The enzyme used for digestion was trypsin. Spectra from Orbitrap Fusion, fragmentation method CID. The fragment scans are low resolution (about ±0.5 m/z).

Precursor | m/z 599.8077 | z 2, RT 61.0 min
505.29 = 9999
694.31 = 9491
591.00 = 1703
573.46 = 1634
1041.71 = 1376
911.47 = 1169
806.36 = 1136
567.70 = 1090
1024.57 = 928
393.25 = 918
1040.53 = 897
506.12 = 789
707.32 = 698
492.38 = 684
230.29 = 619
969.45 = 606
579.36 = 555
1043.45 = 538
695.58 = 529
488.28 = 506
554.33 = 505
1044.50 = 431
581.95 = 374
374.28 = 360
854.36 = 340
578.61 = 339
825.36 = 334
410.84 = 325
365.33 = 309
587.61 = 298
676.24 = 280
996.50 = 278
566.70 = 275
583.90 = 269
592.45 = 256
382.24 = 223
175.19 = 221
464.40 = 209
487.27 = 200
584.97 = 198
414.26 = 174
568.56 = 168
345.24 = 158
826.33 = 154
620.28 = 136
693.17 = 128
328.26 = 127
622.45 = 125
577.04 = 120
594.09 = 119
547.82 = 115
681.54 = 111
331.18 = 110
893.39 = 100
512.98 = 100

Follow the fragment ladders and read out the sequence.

The precursor's neutral mass is 1197.601 Da, given m/z 599.8077 and charge 2+.

y series | from C-terminus | start H2O + H+ (19.018):
y1 175.19: +156.17 = R
y3 345.24: +170.05 = a gap that may be A + V, or G + L/I (this step gives no order)
y4 505.29: +160.05 = C(+57.02)
y6 707.32: +202.03 = a gap that may be A + M, or D + S, or T + T (this step gives no order)
y7 806.36: +99.04 = V
MH+ minus the last y ion: 392.25 = Y with the terminal +229.16

The b series is read from the N-terminus and starts from a proton (1.007):
b1 393.25: +392.24 = Y with the terminal +229.16
b2 492.38: +99.13 = V
b3 579.36: +86.98 = S
b4 694.31: +114.95 = D
b5 854.36: +160.05 = C(+57.02)
b6 911.47: +57.11 = G
b7 1024.57: +113.10 = L/I
Between the last b ion and the whole peptide (MH+ - H2O): 156.03 = R

The peptide (+229.16)-YVSDC(+57.02)GIR is the match, with a theoretical mass of 1197.601 Da. The masses do not tell L from I, so that choice is not read from the ladders.

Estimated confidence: almost certain
Assignments:
175.19 → y(1)
345.24 → y(3)
365.33 → a(1)
393.25 → b(1)
464.40 → a(2)
488.28 → y(4)-17
492.38 → b(2)
505.29 → y(4)
506.12 → y(4) 13C
579.36 → b(3)
591.00 → precursor-18(2+)
694.31 → b(4)
707.32 → y(6)
806.36 → y(7)
854.36 → b(5)
893.39 → b(6)-18
911.47 → b(6)
996.50 → a(7)
1024.57 → b(7)